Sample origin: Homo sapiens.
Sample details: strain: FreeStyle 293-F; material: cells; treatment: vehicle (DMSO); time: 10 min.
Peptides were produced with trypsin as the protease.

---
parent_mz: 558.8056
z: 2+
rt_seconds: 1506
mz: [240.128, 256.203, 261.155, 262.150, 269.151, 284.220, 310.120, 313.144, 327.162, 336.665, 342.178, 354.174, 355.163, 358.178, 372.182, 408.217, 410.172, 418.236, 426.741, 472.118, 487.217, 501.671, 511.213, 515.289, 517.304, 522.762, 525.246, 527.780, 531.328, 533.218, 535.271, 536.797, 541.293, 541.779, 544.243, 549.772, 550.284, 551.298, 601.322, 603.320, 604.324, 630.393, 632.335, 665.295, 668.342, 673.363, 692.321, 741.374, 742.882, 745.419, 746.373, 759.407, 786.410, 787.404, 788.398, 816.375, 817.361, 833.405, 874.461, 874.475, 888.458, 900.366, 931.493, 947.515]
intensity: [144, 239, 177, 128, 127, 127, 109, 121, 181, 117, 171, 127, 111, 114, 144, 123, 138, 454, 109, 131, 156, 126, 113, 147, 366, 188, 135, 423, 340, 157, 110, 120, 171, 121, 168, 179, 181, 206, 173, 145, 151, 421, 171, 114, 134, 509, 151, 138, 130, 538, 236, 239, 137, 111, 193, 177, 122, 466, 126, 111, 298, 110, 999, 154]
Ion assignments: 418.236 [y(4)+], 531.328 [y(5)+], 630.393 [y(6)+], 745.419 [y(7)+], 874.461 [y(8)+], 931.493 [y(9)+], 372.182 [b(3)+], 487.217 [b(4)+], 354.174 [b(3)-H2O+], 355.163 [b(3)-NH3+], 550.284 [precursor-NH3++]
Peptide call: [+57.0215]-KGEDVLGSVR
ID confidence: strong, 90%
Formula: C46H81N15O17 | Mass error: +2.8 ppm | Backbone bonds with an ion: 6 of 9 | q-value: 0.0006 | Taxon: Homo sapiens | Neutral mass: 1115.597 Da